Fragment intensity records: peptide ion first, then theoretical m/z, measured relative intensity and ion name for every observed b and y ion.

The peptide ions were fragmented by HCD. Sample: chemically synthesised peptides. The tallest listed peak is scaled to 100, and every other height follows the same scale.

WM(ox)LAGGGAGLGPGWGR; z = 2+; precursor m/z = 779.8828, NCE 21
175.12 5 y1
232.14 37 y2
334.12 88 b2
418.22 5 y3
447.21 52 b3
475.24 2 y4
518.24 54 b4
572.29 35 y5
575.26 13 b5
613.33 13 y14(2+)
629.32 76 y6
632.29 12 b6
686.84 16 y15(2+)
689.31 8 b7
742.40 12 y7
760.34 24 b8
799.42 50 y8
817.37 9 b9
870.46 16 y9
927.48 23 y10
930.45 42 b10
984.50 30 y11
987.47 17 b11
1041.52 100 y12
1112.56 63 y13
1141.55 3 b13
1225.64 99 y14
1327.63 16 b14
1384.65 5 b15

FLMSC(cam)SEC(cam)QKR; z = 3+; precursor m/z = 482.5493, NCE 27
175.12 3 y1
261.16 12 b2
404.19 1 y6(2+)
484.21 13 y7(2+)
527.72 33 y8(2+)
591.30 4 y4
593.24 100 y9(2+)
649.79 20 y10(2+)
720.35 3 y5
807.38 8 y6
967.41 4 y7
1054.44 5 y8

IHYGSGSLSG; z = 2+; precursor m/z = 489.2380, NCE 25
163.07 100 y2
251.15 12 b2
276.16 6 y3
351.66 5 b7(2+)
408.21 10 b8(2+)
414.21 5 b3
420.21 2 y5
451.72 42 b9(2+)
471.24 7 b4
558.27 2 b5
615.29 6 b6
702.32 63 b7
727.33 2 y8
815.40 95 b8

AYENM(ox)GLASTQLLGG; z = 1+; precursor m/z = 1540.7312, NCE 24
625.23 5 b5
746.40 13 y8
795.33 16 b7
866.37 37 b8
916.51 10 y10
953.40 17 b9
1054.45 7 b10
1063.55 9 y11
1177.59 11 y12
1182.51 34 b11
1295.59 82 b12
1306.63 8 y13
1408.68 100 b13
1465.70 23 b14

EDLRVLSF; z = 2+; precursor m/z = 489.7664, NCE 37
166.09 100 y1
253.12 33 y2
514.26 18 b4
613.33 14 b5
621.37 9 y5
726.41 12 b6
734.46 12 y6
813.45 7 b7

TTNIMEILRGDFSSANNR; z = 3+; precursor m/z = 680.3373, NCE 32
203.10 30 b2
317.15 24 b3
403.20 1 y3
430.23 10 b4
474.24 3 y4
561.27 5 b5
562.27 9 y10(2+)
618.81 11 y11(2+)
648.31 5 y6
675.35 20 y12(2+)
696.35 3 b12(2+)
739.87 41 y13(2+)
795.37 8 y7
805.39 100 y14(2+)
861.93 28 y15(2+)
918.95 58 y16(2+)
967.42 4 y9
969.48 4 y17(2+)

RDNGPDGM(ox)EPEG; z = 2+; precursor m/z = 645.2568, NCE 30
205.08 7 y2
272.14 4 b2
302.13 100 y3
356.65 3 b7(2+)
386.18 4 b3
430.17 3 b8(2+)
431.18 4 y4
443.20 4 b4
494.69 5 b9(2+)
543.22 2 b10(2+)
655.28 17 b6
712.30 8 b7
847.31 2 y8
859.34 19 b8
988.38 82 b9

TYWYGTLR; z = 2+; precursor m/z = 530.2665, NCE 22
175.12 1 y1
265.12 38 b2
389.25 2 y3
398.21 17 y6(2+)
446.27 22 y4
451.20 14 b3
479.74 4 y7(2+)
609.34 37 y5
614.26 3 b4
795.41 100 y6
958.48 1 y7

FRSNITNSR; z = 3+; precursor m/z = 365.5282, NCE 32
175.12 22 y1
253.13 2 b4(2+)
262.15 15 y2
304.18 8 b2
360.20 3 b6(2+)
376.19 56 y3
391.21 7 b3
474.25 2 y8(2+)
477.24 83 y4
505.25 100 b4
618.34 11 b5

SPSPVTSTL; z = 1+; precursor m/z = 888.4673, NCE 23
185.09 4 b2
272.12 4 b3
369.18 4 b4
421.23 5 y4
468.25 65 b5
569.29 40 b6
617.35 100 y6
656.33 33 b7
704.38 28 y7
757.37 37 b8
801.44 5 y8

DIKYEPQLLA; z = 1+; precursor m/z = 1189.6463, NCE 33
203.14 3 y2
229.12 5 b2
316.22 5 y3
357.21 17 b3
444.28 5 y4
520.28 52 b4
541.33 100 y5
649.32 76 b5
670.38 6 y6
746.37 5 b6
874.43 8 b7
961.54 6 y8
987.51 15 b8
1074.62 3 y9
1100.60 11 b9

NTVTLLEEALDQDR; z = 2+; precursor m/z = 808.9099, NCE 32
175.12 26 y1
216.10 53 b2
290.15 6 y2
315.17 22 b3
416.21 19 b4
418.20 41 y3
529.30 5 b5
533.23 30 y4
642.38 5 b6
646.32 23 y5
717.35 39 y6
771.42 2 b7
846.40 52 y7
971.50 2 b9
975.44 99 y8
1088.52 100 y9
1201.61 47 y10
1302.65 98 y11
1401.72 20 y12

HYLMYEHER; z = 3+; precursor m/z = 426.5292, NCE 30
175.12 48 y1
221.11 43 y3(2+)
273.13 45 b4(2+)
285.64 2 y4(2+)
301.13 63 b2
304.16 41 y2
367.17 17 y5(2+)
414.21 70 b3
432.69 16 y6(2+)
441.22 100 y3
487.71 2 b7(2+)
489.23 13 y7(2+)
545.25 61 b4
570.26 71 y4
570.76 8 y8(2+)
708.32 17 b5
733.33 76 y5
837.36 7 b6
864.37 56 y6
977.45 11 y7